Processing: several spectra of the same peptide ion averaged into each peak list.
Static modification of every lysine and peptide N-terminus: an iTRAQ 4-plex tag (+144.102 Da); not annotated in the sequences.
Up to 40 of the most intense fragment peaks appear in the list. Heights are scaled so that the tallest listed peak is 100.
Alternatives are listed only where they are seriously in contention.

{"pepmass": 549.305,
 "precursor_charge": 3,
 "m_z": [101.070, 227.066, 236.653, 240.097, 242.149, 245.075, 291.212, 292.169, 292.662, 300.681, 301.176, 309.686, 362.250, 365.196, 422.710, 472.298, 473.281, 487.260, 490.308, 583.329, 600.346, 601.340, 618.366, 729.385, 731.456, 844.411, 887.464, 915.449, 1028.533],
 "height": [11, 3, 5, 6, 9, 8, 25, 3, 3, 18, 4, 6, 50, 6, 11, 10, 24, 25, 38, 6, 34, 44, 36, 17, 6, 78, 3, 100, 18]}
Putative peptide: LNDLEDALQQAK
Match confidence: very strong
Mods: only the fixed ones
Monoisotopic mass: 1644.8926 Da
Share of listed intensity explained: 91%
Order taken from the database: L1-D3
Labelled peaks:
ion	m/z
Imm-Q	101.070
internal ED-H2O	227.066
internal LQ	242.149
internal ED	245.075
y1	291.212
y4-NH3(2+)	301.176
y4(2+)	309.686
y2	362.250
y3-H2O	472.298
y3-NH3	473.281
b3	487.260
y3	490.308
b4	600.346
y4-NH3	601.340
y4	618.366
b5	729.385
y5	731.456
b6	844.411
a7	887.464
b7	915.449
b8	1028.533

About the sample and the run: Sample: Plasmodium falciparum. Fragmentation method: HCD.